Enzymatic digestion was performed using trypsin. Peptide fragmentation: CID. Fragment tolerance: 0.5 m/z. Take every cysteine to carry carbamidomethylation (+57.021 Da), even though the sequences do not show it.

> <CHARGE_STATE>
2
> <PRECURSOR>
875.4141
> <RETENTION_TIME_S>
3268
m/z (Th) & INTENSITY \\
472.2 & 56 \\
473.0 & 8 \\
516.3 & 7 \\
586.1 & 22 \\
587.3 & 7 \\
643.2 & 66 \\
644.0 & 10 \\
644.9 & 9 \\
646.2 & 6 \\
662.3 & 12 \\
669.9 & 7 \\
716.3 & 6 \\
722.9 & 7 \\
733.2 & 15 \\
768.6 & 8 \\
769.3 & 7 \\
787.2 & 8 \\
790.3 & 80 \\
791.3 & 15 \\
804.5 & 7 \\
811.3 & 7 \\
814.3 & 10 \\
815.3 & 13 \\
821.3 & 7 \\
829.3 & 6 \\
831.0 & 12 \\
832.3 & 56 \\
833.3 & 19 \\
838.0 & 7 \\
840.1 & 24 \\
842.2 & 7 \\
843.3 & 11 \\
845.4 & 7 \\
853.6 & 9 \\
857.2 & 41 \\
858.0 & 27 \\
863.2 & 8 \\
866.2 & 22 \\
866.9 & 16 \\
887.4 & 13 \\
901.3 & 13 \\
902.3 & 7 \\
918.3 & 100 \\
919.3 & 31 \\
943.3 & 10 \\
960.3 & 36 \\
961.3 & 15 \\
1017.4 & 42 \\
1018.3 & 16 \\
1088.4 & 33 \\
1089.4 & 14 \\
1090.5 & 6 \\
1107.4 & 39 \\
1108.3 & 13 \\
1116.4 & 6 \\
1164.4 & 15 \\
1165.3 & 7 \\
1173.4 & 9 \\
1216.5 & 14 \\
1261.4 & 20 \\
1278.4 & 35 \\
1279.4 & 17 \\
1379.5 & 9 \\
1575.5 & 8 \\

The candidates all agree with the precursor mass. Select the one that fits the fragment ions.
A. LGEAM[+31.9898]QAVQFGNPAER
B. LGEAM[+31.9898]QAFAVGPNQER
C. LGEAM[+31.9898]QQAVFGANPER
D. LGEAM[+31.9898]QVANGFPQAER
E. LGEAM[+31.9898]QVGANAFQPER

Answer A: LGEAM[+31.9898]QAVQFGNPAER. Matched b and y ion counts: 17 for A, 10 for B, 11 for C, 9 for D and 6 for E.

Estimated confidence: 0.85
Identified fragments:
918.3	y8
790.3	y7
643.2	y6
832.3	b8
472.2	y4
1017.4	y9
1107.4	b10
960.3	b9
1278.4	b12
1088.4	y10
919.3	y8 13C
586.1	y5
866.2	parent-H2O(2+)
1261.4	b12-NH3
833.3	b8 13C
1279.4	b12 13C
1018.3	y9 13C
791.3	y7 13C
961.3	b9 13C
1164.4	b11
733.2	b7
1216.5	y11
815.3	b8-NH3
1108.3	b10 13C
901.3	y8-NH3
662.3	b6
943.3	b9-NH3
814.3	b8-H2O
1379.5	y12
473.0	y4 13C
1575.5	b15
1165.3	b11 13C
587.3	y5 13C
902.3	y8-NH3 13C
716.3	b7-NH3